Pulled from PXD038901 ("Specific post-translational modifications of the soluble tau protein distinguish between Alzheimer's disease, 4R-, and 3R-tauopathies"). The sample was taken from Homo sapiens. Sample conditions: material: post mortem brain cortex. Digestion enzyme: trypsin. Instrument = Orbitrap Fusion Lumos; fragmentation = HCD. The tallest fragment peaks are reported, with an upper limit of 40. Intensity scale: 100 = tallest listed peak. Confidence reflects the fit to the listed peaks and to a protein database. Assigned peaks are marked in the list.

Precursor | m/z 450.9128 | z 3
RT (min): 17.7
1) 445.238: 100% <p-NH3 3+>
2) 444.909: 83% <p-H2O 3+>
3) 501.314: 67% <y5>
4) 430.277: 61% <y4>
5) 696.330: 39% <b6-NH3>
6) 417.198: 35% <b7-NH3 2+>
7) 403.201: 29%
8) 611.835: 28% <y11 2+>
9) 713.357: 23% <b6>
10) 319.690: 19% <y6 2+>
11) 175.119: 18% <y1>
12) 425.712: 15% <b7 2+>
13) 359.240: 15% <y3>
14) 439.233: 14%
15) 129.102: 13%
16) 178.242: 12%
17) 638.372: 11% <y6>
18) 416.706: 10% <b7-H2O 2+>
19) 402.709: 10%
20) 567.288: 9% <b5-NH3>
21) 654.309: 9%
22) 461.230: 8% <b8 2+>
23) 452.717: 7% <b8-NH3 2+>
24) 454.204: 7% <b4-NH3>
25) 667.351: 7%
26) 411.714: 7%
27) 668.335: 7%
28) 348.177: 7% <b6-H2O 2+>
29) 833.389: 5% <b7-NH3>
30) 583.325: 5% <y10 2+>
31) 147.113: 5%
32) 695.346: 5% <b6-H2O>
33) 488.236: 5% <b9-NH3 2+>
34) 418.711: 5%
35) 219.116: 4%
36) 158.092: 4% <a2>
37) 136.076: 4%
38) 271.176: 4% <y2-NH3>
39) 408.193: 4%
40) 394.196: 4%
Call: QGERLEHAAALR
Confidence in the match: confident, 99%
Modified residues: none; Elemental formula: C56H95N21O18; Backbone bonds with an ion: 7 of 11; From protein: GRIP1-associated protein 1 (GRIPAP1, Q4V328); Residues: 300-311; Organism: Homo sapiens; Measured neutral mass: 1349.717 Da; Stretches of unproven order: E3-E6, A10-L11